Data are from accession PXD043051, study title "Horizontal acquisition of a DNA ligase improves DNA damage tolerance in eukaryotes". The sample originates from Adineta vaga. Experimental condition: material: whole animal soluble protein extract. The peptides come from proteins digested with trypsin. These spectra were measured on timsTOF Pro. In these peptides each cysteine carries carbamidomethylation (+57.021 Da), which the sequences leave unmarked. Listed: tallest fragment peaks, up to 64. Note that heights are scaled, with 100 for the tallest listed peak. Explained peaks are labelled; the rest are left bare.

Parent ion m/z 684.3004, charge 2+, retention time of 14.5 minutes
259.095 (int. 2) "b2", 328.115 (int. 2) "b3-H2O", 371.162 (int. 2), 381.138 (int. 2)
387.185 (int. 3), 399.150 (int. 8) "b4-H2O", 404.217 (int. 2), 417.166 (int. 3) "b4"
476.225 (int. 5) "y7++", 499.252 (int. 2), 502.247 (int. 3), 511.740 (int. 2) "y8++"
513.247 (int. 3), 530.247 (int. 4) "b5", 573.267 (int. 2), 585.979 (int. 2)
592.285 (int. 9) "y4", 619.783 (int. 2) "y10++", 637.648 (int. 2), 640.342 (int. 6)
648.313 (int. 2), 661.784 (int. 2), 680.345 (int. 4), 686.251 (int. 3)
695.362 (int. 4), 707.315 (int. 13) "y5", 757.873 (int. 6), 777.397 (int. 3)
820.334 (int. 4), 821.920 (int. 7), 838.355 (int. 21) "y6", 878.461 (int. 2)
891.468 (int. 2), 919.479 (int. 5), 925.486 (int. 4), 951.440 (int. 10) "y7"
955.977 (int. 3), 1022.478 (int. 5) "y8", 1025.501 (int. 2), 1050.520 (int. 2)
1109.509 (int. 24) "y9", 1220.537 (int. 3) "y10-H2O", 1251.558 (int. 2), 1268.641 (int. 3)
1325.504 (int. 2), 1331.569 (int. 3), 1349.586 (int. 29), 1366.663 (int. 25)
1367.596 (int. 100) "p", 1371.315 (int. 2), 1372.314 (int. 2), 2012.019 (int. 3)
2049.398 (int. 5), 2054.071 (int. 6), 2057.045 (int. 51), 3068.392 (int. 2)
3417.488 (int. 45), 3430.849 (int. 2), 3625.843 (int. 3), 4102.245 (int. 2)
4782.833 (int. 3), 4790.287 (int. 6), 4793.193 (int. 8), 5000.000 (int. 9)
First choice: EESALMDECRK
Certainty: very strong, 99%
PTMs: only the fixed ones
Bonds covered: 7 of 10
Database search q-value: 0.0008
Residues whose order the peaks leave open: E8-K11